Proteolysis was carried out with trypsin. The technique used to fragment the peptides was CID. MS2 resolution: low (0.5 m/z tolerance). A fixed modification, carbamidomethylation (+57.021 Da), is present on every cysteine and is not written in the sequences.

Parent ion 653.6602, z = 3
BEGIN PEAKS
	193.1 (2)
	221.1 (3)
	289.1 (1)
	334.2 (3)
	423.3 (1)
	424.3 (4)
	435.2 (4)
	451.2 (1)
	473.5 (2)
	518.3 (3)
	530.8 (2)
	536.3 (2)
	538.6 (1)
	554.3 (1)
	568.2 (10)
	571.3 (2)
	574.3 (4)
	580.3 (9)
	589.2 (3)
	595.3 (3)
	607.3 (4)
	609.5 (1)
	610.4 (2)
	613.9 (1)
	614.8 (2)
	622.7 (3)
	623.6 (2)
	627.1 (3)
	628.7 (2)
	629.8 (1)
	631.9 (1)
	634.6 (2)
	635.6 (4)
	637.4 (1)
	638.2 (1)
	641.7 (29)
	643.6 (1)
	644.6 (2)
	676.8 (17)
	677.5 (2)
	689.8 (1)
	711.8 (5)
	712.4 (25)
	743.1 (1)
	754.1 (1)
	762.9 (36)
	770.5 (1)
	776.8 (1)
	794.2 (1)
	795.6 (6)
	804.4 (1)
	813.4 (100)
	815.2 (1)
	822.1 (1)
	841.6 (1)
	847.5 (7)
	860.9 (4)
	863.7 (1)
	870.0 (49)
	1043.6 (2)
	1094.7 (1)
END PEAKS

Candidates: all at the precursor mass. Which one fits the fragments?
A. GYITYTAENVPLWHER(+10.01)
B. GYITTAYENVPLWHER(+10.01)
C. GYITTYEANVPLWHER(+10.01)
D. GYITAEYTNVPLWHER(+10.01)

B, i.e. GYITTAYENVPLWHER(+10.01). Matched b and y ions: 14 for A, 18 for B, 14 for C and 13 for D.

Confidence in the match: 99%
Fragment matches:
193.1,a2
221.1,b2
334.2,b3
424.3,y6^2
435.2,b4
518.3,b5-H2O
530.8,y8^2
580.3,y14^3
589.2,b6-H2O
595.3,y9^2
607.3,b6
676.8,y10^2
712.4,y11^2
762.9,y12^2
813.4,y13^2
847.5,y6
860.9,y14-H2O^2
870.0,y14^2
1043.6,y8-NH3